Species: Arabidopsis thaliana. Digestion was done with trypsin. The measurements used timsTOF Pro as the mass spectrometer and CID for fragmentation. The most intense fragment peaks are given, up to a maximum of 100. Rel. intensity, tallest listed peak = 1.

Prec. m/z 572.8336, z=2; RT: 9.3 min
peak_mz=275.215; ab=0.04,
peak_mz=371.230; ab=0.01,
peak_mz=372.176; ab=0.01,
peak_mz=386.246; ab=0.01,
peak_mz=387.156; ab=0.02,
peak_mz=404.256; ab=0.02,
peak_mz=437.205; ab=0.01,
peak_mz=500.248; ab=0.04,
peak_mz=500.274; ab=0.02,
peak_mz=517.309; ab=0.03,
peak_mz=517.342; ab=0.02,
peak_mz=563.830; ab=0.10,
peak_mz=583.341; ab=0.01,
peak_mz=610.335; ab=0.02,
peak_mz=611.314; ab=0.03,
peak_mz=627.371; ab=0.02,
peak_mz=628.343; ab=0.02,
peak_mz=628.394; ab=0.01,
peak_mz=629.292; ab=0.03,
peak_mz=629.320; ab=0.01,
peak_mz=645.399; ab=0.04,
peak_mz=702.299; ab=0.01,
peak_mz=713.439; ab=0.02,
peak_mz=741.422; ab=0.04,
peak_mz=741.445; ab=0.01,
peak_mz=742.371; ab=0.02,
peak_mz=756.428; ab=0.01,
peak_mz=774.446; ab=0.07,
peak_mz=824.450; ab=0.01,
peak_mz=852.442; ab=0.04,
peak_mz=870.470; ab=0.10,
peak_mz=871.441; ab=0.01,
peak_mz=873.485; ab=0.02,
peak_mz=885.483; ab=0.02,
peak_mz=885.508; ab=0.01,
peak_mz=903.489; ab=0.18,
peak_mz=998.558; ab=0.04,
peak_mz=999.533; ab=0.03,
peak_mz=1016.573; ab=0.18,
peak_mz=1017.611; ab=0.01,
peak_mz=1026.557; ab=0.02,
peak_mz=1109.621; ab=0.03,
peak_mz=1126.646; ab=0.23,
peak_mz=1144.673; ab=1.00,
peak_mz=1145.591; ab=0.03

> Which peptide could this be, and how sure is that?
KIEEQLEKK - high

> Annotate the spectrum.
275.215 -> y2, 404.256 -> y3, 517.342 -> y4, 645.399 -> y5, 774.446 -> y6, 903.489 -> y7, 1016.573 -> y8, 371.230 -> b3, 500.274 -> b4, 628.343 -> b5, 741.422 -> b6, 870.470 -> b7, 998.558 -> b8, 386.246 -> y3-18, 756.428 -> y6-18, 885.483 -> y7-18, 999.533 -> y8-17, 610.335 -> b5-18, 611.314 -> b5-17, 852.442 -> b7-18, 563.830 -> precursor-18^2, 1144.673 -> precursor, 387.156 -> EEQ internal